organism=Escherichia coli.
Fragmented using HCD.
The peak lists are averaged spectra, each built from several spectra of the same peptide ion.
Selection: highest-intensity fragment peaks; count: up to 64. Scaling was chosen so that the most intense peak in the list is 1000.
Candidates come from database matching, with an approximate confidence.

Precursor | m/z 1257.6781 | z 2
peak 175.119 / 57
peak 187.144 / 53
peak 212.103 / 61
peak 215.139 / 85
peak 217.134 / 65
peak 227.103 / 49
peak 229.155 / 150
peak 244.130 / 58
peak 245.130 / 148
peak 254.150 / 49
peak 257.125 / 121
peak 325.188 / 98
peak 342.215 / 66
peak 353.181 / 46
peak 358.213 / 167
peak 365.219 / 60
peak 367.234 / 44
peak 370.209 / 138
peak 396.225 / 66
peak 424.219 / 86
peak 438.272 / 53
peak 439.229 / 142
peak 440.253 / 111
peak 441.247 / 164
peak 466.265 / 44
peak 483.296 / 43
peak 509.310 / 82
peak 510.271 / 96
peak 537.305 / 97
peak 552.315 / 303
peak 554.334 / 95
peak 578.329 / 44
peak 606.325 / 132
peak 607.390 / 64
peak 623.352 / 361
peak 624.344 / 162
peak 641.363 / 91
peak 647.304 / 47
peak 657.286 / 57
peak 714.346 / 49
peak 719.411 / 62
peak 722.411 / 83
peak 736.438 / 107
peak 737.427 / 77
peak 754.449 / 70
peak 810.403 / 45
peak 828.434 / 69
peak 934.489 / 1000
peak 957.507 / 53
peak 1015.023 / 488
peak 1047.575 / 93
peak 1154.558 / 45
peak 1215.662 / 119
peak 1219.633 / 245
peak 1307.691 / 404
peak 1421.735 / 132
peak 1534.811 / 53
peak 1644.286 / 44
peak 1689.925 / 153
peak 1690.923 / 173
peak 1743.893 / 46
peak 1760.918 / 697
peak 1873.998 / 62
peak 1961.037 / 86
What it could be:
- AANIALSLPELNPYIPDDFSLIK 99%
PTMs: none
Molecular formula: C117H184N26O35
Theoretical neutral mass: 2513.3417 Da
Explained intensity: 53%
Bond coverage: 12 of 22
Residues whose order the peaks leave open: A1-N3, P9-E10, P13-Y14, P16-D17, D18-K23
Peak assignments: 934.49 (y8); 1760.92 (y15); 1307.69 (y11); 623.35 (b7-18); 441.25 (b5); 370.21 (b4); 1421.74 (y12); 257.13 (b3); 736.44 (b8-18); 325.19 (internal LNP); 537.31 (b6-17); 554.33 (b6); 1047.58 (y9); 641.36 (b7); 424.22 (b5-17); 1961.04 (y17); 722.41 (y6); 737.43 (b8-17); 754.45 (b8); 342.22 (a4); 1874.00 (y16); 212.10 (internal NP); 1534.81 (y13); 714.35 (internal PELNPY); 227.10 (internal PE); 1743.89 (y15-17); 353.18 (b4-17)